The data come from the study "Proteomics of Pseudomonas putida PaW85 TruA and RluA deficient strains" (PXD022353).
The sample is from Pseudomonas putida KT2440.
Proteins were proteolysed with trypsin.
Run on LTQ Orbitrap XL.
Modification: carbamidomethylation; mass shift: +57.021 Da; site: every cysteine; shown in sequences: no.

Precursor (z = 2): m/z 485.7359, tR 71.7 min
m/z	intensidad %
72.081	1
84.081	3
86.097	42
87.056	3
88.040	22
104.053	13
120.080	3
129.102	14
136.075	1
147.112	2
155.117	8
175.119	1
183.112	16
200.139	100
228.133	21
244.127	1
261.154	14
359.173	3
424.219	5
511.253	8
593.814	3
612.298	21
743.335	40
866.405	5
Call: NLMTSYNK - 99%
Elemental formula: C41H67N11O14S
Calculated mass: 969.4590 Da
Precursor error: -1.8 ppm
Bond coverage: 6 of 7
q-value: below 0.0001
Protein: Hydrolase (ycaC-I, Q88PY7)
Taxon: Pseudomonas putida
Ions assigned:
84.081: K-NH3 immonium
86.097: L/I immonium
87.056: a1
104.053: M immonium
129.102: y1-H2O
136.075: Y immonium
147.112: y1
200.139: a2
228.133: b2
244.127: y2-NH3
261.154: y2
359.173: b3
424.219: y3
511.253: y4
612.298: y5
743.335: y6